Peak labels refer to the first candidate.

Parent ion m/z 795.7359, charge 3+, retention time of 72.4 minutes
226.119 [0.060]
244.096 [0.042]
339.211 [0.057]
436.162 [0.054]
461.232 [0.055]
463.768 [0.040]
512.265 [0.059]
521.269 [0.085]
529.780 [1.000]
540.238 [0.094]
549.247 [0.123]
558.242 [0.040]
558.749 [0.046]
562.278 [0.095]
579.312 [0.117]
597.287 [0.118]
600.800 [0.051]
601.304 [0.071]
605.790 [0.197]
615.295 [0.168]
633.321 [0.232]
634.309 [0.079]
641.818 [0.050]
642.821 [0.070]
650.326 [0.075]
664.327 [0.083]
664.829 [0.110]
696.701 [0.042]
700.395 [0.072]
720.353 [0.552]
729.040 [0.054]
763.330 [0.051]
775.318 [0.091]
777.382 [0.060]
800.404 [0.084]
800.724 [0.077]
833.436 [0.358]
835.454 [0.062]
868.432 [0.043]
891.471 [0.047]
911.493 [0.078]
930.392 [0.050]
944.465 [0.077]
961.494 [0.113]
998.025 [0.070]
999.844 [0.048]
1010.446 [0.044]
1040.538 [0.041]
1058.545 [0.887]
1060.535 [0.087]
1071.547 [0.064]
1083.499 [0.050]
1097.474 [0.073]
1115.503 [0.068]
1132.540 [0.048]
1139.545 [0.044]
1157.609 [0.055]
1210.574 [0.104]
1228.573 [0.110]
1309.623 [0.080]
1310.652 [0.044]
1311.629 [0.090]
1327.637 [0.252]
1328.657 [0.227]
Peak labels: y4 461.232, y5 +T 562.278, y6 +A 633.321, y7 +S 720.353, y8 +L 833.436, y9 +Q 961.494, y10 +P 1058.545, y10^2+ 529.780, y11 +V 1157.609, y11^2+ 579.312, y18^2+ 998.025, y19^2+ +F 1071.547, b2 +EN 244.096, b9 1115.503, b9^2+ 558.242, b10 +L 1228.573, b11 +V 1327.637, b11^2+ 664.327, y9-17 944.465, y10-18 1040.538, y10-17^2+ 521.269, b6-17 775.318, b8-18 1010.446, b9-18 1097.474, b9-18^2+ 549.247, b10-18 1210.574, b10-18^2+ 605.790, b11-18 1309.623, b15-17^2+ 868.432, internal PQ 226.119, internal NFC(+71.04) 436.162, b9^2+ isotope 558.749, b11^2+ isotope 664.829
Proposed peptides:
1) ENFC(+71.04)NIHVSLVPQLSATGEQK	secure
Mods: propionamide on C4 | Elemental formula: C103H165N29O34S | Precursor mass error: +2.7 ppm | Matched intensity: 71% | Cleavages seen: 11 of 20 | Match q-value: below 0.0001 | Observed mass: 2384.186 Da | Residues whose order the peaks leave open: E1-N2, C4-S9, G18-K21

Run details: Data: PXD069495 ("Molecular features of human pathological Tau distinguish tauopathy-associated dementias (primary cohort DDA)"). Material from Homo sapiens was analysed. Experimental condition: material: cerebral cortex; clinical group: Alzheimer disease; extract: sarkosyl-insoluble fraction. Protease for the digest: trypsin. Instrument used: timsTOF Pro.